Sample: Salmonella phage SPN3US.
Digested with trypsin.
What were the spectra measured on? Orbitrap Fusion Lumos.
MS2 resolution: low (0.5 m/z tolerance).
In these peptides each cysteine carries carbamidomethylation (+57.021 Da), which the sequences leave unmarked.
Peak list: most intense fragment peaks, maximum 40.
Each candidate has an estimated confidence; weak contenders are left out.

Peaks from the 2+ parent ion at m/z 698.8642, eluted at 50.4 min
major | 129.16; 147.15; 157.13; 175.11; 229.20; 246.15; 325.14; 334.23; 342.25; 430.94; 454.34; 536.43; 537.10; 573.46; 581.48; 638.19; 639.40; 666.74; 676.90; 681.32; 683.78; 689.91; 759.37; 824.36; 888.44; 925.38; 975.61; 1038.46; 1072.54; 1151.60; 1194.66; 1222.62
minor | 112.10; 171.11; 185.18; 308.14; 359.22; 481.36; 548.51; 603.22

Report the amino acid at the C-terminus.
Arginine, symbol R.

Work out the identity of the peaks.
{"y_1 +R": 175.11, "y_2 +A": 246.15, "y_3 +I": 359.22, "y_5 +TL": 573.46, "y_7 +GE": 759.37, "y_8 +E": 888.44, "y_9 +S": 975.61, "y_10 +P": 1072.54, "y_10++": 537.10, "b_1 +(-18.01)-E": 112.10, "b_3 +GR": 325.14, "b_6 +PSE": 638.19, "b_8 +GE": 824.36, "b_9 +T": 925.38, "b_10 +L": 1038.46, "b_11 +I": 1151.60, "b_12 +A": 1222.62, "y_1-H2O": 157.13, "y_2-NH3": 229.20, "y_3-NH3": 342.25, "y_4-H2O": 454.34, "b_3-NH3": 308.14, "p-H2O++": 689.91}

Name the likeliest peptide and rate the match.
(-18.01)-EGRPSEGETLIAR [highly likely]

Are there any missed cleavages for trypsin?
Missed sites: 0.

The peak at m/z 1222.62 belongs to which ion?
That peak, m/z 1222.62, is b_12: the first 12 residues (EGRPSEGETLIA), charge 1+.

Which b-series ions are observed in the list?
b1, b3, b6, b8, b9, b10, b11 and b12.